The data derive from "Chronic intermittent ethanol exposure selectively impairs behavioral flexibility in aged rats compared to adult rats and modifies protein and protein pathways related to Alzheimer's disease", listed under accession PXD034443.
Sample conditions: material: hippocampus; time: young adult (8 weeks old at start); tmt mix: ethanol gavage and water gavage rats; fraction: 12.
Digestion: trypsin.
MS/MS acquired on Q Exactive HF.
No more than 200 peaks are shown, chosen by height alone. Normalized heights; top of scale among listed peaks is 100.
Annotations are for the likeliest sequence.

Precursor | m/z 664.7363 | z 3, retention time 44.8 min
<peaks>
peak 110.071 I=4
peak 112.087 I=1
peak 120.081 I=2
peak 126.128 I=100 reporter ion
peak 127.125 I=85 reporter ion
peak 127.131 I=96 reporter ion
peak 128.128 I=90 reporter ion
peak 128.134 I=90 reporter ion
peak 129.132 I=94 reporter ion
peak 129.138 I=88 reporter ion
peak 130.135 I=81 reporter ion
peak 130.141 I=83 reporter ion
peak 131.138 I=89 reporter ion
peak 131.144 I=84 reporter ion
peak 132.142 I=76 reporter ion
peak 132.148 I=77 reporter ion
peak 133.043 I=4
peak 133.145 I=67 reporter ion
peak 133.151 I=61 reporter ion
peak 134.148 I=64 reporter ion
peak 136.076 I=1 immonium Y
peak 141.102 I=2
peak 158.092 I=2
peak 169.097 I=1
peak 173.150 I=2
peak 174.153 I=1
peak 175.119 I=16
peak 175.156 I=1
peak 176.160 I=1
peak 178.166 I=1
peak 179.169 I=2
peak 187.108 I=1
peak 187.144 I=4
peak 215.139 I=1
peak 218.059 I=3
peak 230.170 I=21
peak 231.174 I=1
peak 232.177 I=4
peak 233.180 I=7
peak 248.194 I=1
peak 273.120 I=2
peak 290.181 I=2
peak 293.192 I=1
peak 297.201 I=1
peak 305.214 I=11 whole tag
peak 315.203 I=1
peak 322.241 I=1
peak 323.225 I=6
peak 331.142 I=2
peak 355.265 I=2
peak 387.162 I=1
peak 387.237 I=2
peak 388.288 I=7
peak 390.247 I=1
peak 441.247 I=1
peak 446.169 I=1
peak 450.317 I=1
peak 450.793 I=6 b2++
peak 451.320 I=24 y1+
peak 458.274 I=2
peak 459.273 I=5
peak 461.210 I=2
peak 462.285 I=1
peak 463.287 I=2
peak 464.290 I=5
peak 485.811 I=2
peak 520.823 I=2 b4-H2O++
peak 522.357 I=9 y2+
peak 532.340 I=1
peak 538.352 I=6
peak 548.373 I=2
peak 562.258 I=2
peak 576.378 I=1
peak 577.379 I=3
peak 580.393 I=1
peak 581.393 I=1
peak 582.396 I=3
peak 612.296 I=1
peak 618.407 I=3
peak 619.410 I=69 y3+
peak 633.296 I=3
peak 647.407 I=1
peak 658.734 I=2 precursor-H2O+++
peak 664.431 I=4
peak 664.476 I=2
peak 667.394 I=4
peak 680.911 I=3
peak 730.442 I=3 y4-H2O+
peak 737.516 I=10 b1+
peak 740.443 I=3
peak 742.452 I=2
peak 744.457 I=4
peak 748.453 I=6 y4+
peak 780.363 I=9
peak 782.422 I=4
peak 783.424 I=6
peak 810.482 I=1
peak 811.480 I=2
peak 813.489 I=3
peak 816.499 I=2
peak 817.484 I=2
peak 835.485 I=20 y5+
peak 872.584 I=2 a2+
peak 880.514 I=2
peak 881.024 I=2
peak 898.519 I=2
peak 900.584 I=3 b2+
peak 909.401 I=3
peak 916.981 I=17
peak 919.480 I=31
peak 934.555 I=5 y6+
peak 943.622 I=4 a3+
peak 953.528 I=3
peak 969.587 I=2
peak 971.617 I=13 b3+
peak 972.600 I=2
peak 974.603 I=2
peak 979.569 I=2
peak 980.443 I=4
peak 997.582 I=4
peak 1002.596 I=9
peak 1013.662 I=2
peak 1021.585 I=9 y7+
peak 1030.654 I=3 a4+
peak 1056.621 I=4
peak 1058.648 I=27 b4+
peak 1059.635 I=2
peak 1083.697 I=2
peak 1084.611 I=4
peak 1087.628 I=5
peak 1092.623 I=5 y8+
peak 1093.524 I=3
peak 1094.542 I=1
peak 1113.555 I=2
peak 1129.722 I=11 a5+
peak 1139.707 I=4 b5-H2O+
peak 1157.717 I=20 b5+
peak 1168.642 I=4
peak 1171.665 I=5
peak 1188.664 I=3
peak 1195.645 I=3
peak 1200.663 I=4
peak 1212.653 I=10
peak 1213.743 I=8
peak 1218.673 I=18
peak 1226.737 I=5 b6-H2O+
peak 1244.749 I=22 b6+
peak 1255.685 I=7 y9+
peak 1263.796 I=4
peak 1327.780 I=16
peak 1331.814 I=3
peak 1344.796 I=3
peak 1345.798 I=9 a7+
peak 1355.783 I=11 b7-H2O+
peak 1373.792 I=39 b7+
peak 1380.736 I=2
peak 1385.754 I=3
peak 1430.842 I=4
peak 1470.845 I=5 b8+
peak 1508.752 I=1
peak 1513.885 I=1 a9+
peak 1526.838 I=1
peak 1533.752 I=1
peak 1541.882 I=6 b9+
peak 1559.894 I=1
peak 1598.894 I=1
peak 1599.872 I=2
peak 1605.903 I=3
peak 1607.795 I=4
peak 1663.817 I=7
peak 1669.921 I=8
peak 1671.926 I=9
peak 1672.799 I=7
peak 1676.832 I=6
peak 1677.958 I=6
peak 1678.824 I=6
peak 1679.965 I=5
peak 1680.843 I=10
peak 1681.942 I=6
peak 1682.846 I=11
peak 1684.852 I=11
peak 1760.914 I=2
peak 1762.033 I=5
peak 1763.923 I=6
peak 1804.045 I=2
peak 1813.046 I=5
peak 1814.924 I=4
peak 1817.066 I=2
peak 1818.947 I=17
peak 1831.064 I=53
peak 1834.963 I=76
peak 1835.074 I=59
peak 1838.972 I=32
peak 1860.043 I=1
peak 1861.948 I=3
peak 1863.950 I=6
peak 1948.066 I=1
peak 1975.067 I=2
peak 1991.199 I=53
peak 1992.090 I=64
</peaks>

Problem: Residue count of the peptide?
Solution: 10 amino acid residues.

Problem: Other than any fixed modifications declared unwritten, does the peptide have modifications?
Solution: Yes, specifically a TMTpro tag on the N-terminus, a TMTpro tag on K1 and a TMTpro tag on K10.

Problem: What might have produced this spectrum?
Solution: (+304.21)-K(+304.21)YASVSEPAK(+304.21)
Confidence: 0.99

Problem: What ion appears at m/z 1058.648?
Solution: The ion observed at m/z 1058.648 is b4+. It represents the first 4 residues (KYAS), charge 1+.

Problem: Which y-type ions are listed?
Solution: y1, y2, y3, y4, y5, y6, y7, y8 and y9.